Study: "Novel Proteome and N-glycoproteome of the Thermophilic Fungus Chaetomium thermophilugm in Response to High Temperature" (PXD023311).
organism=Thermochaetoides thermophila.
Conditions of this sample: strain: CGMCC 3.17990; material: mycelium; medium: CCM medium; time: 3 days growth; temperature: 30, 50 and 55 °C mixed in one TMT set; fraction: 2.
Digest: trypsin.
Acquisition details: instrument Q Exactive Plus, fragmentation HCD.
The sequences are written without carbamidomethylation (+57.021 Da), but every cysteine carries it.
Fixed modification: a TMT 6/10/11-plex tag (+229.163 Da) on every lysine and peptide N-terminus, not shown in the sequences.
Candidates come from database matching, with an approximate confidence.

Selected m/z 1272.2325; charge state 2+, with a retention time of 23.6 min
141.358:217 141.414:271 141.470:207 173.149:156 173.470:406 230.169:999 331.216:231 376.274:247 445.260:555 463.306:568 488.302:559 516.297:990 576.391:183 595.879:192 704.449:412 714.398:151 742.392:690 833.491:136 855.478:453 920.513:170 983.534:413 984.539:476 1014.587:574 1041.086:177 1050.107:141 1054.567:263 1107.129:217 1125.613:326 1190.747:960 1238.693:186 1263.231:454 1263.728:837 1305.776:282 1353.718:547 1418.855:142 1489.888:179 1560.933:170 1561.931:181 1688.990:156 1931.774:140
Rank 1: TNAPEIQAAIDKEGAISK [99%]
Precursor error: -2.8 ppm
Bond coverage: 15 of 17
Protein: ATP synthase subunit alpha (CTHT_0073120, G0SHR7)
Species: Chaetomium thermophilum
Measured neutral mass: 2542.450 Da
Residues whose order the peaks leave open: P4-E5, G14-A15
Marked peaks:
230.169	intact tag
331.216	b1
376.274	y1
445.260	b2
463.306	y2
488.302	a3
516.297	b3
576.391	y3
704.449	y5
714.398	a5
742.392	b5
833.491	y6
855.478	b6
920.513	b13(2+)
983.534	b7
984.539	b15(2+)
1014.587	y15(2+)
1041.086	b16(2+)
1050.107	y16(2+)
1054.567	b8
1107.129	y17(2+)
1125.613	b9
1190.747	y7
1238.693	b10
1263.231	prec-H2O(2+)
1263.728	prec-NH3(2+)
1305.776	y8
1353.718	b11
1418.855	y9
1489.888	y10
1560.933	y11
1561.931	y11 13C
1688.990	y12